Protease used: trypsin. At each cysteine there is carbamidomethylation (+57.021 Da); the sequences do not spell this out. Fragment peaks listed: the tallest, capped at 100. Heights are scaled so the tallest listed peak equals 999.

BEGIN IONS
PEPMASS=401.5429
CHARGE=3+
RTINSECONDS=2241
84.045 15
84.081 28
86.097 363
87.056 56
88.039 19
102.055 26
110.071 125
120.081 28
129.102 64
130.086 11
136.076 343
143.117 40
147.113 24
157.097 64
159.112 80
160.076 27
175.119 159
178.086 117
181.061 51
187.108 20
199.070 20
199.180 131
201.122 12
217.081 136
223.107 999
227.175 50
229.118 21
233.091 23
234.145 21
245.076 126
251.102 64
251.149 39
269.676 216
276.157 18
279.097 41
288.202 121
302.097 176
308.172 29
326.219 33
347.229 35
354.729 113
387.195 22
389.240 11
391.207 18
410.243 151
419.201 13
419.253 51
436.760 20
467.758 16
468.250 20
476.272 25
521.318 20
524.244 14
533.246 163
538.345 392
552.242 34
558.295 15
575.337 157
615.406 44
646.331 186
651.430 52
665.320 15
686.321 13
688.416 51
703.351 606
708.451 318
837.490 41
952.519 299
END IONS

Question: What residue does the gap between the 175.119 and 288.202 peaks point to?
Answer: Gap: 113.083 | Match: leucine or isoleucine (L/I) | Residue mass: 113.084

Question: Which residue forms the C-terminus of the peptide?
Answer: Arginine, i.e. R.

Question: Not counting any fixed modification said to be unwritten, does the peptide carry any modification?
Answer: The answer is no.

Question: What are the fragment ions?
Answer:
175.12  y1
288.20  y2
538.35  y4
269.68  y4++
651.43  y5
326.22  y5++
708.45  y6
354.73  y6++
837.49  y7
419.25  y7++
952.52  y8
558.30  y9++
251.10  b2
521.32  y4-NH3
410.24  y7-H2O++
467.76  y8-H2O++
468.25  y8-NH3++
233.09  b2-H2O
223.11  a2
199.18  int LI-CO
217.08  int DE-CO
227.18  int LI
245.08  int DE
251.15  int LH
279.10  int YD
302.10  int DEG
308.17  int GLH
84.05  imm. E-H2O
86.10  imm. L/I
88.04  imm. D
102.06  imm. E
110.07  imm. H
136.08  imm. Y

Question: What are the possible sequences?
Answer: SYDEGLHLIR, probability 99%

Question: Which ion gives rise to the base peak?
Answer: You are looking at a2 at m/z 223.107, which corresponds to the first 2 residues (SY), charge 1+, minus CO.

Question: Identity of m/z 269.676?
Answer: The peak at m/z 269.676 is assigned to y4++, which represents the last 4 residues (HLIR), charge 2+.

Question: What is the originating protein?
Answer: Alpha/beta hydrolase fold-3 domain-containing protein (SMACR_03885, A0A8S8ZKD8), residues 40 to 49.